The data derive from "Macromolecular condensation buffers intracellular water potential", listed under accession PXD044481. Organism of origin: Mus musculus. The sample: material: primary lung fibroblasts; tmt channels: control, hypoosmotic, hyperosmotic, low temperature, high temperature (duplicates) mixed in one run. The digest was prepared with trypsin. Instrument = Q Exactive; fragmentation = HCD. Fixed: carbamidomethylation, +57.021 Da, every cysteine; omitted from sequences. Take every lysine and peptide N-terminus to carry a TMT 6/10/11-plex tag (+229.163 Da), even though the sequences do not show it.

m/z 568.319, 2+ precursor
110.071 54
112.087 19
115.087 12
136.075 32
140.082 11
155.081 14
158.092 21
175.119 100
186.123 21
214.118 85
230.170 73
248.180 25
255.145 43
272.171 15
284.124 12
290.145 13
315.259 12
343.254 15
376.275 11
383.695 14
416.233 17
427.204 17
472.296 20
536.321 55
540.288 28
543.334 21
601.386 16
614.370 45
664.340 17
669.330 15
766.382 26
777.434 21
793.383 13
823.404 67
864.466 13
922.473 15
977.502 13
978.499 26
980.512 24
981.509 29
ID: LEAAYSPR (99%)
Chemical formula: C48[13C]4H83N12[15N]O15
Calculated monoisotopic mass: 1134.6236 Da
Measured neutral mass: 1134.623 Da
Order taken from the database: none
Peak assignments:
110.071 54 ?
112.087 19 imm(R-NH3)
115.087 12 ?
136.075 32 imm(Y)
140.082 11 ?
155.081 14 ?
158.092 21 y(1)-NH3
175.119 100 y(1)
186.123 21 ?
214.118 85 ?
230.170 73 cleaved tag
248.180 25 ?
255.145 43 y(2)-NH3
272.171 15 y(2)
284.124 12 ?
290.145 13 ?
315.259 12 a(1)
343.254 15 b(1)
376.275 11 ?
383.695 14 ?
416.233 17 ?
427.204 17 ?
472.296 20 b(2)
536.321 55 ?
540.288 28 ?
543.334 21 b(3)
601.386 16 ?
614.370 45 b(4)
664.340 17 y(6)
669.330 15 ?
766.382 26 ?
777.434 21 b(5)
793.383 13 y(7)
823.404 67 ?
864.466 13 b(6)
922.473 15 ?
977.502 13 ?
978.499 26 ?
980.512 24 ?
981.509 29 ?